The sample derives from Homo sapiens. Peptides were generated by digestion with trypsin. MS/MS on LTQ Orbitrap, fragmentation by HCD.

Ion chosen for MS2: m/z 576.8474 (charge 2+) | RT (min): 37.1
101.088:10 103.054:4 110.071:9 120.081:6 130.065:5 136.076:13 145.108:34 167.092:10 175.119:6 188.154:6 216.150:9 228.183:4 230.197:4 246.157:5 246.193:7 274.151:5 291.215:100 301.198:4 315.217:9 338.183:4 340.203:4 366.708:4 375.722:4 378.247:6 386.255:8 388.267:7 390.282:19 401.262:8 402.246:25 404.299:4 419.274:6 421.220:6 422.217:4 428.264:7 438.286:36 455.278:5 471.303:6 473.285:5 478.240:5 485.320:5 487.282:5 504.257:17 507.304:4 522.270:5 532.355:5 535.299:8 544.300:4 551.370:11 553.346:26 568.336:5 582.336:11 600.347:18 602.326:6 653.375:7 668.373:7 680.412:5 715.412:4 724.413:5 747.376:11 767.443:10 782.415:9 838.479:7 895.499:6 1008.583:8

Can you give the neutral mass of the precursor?
Neutral mass = 2 × (m/z − 1.00728) = 1151.680 Da.

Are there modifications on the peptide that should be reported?
Yes, as follows: an iTRAQ 4-plex tag on the N-terminus and an iTRAQ 4-plex tag on K8.

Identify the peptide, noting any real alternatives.
[iTRAQ4plex]-AVASEIFK[iTRAQ4plex] (0.99)

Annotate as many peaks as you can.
{"120.081": "F immonium", "145.108": "tag ion", "188.154": "a1", "216.150": "b1", "291.215": "y1", "315.217": "b2", "386.255": "b3", "438.286": "y2", "455.278": "b4-H2O", "473.285": "b4", "551.370": "y3", "568.336": "precursor-NH3++", "602.326": "b5", "680.412": "y4", "715.412": "b6", "767.443": "y5", "838.479": "y6"}

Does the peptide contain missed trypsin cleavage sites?
None.

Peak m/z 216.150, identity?
At m/z 216.150: b1, corresponding to the first residue (A), charge 1+.

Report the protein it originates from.
Unconventional myosin-Ic (MYO1C, O00159), residues 875 to 882.